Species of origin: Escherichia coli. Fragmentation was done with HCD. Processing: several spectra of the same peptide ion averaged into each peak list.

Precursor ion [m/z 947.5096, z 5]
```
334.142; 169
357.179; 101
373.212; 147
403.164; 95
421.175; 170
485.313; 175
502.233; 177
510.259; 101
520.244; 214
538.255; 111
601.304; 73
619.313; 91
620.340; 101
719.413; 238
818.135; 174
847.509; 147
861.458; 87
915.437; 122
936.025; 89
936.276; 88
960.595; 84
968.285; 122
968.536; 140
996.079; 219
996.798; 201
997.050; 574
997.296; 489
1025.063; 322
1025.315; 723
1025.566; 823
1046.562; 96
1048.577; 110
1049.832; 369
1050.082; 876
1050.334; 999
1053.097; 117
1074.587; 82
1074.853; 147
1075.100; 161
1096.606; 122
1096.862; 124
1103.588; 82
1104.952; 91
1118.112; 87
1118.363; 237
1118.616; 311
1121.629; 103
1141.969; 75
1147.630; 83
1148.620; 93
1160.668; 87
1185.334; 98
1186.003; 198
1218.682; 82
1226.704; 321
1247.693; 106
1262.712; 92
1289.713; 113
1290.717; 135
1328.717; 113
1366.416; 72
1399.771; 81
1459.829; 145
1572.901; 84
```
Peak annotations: 485.313 (y4) | 719.413 (y6) | 847.509 (y7) | 960.595 (y8) | 1160.668 (y10) | 1289.713 (y11) | 1459.829 (y13) | 1572.901 (y14) | 996.079 (y18^2) | 1053.097 (y19^2) | 1121.629 (y20^2) | 1226.704 (y22^2) | 818.135 (y22^3) | 1104.952 (y31^3) | 1147.630 (y32^3) | 1185.334 (y33^3) | 1328.717 (y37^3) | 1366.416 (y38^3) | 538.255 (b5) | 334.142 (b3-18) | 421.175 (b4-18) | 520.244 (b5-18) | 619.313 (b6-18) | 510.259 (a5) | 373.212 (int(SSVV)) | 1290.717 (y11 isotope)
Top candidate: YTSSVVIDESVIQGIKDAASFAPLHNPAHLIGIEEALKSFPQLK
Match confidence: probable, 90%
Next best: -
Mods: none
Bonds covered: 18 of 43